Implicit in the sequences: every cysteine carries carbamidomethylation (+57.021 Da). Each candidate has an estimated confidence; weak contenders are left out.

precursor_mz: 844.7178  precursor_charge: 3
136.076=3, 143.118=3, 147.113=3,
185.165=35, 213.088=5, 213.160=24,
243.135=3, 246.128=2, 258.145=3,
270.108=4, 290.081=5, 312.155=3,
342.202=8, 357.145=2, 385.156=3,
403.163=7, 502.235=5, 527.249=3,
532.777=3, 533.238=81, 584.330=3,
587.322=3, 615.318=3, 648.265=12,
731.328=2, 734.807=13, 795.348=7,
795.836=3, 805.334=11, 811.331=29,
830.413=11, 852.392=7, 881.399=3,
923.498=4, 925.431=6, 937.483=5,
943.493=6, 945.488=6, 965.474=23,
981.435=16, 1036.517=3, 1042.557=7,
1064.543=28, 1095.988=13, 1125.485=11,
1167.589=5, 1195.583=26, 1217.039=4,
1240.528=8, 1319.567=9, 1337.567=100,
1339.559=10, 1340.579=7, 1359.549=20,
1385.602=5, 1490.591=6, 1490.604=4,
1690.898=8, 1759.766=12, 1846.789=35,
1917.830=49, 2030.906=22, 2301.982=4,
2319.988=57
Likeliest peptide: no confident match

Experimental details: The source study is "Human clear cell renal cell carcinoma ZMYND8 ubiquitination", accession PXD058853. The sample was taken from Homo sapiens. Experimental condition: strain: HEK293T; material: cell lysate immunoprecipitate; genotype: overexpression of tagged ZMYND8, ubiquitin and SPOP. Proteolytic enzyme: trypsin. Acquired on LTQ Orbitrap Elite. The software merged each recognised isotope cluster into one peak at charge 1.